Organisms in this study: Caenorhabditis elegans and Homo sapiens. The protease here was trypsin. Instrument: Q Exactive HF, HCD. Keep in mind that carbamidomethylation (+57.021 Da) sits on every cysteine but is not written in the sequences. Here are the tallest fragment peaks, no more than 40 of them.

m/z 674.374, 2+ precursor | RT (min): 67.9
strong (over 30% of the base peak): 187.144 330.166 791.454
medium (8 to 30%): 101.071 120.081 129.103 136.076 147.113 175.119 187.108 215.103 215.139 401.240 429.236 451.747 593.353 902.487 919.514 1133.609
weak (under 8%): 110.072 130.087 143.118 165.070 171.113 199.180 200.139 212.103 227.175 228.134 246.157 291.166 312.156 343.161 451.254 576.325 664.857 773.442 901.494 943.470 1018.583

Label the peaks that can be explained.
y1 +R (175.119), y2 +A (246.157), y5 +PHL (593.353), y7 +PT (791.454), y8 +Q (919.514), y9 +V (1018.583), y10 +D (1133.609), b2 +TL (215.139), b3 +D (330.166), b4 +V (429.236), y5-17 (576.325), y7-18 (773.442), y8-18 (901.494), y8-17 (902.487), y8-18^2 (451.254), y8-17^2 (451.747), b3-18 (312.156), a2 (187.144), a4 (401.240), internal-DV-28 (187.108), internal-VQ-28 (200.139), internal-DV (215.103), internal-VQ (228.134), internal-DVQ (343.161), imm Q (101.071), imm H (110.072)

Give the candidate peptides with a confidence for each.
TLDVQPTPHLAR 99%

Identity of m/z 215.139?
Ion: b2. m/z: 215.139. Corresponds to the first 2 residues (TL), charge 1+.

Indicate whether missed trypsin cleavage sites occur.
No missed cleavages.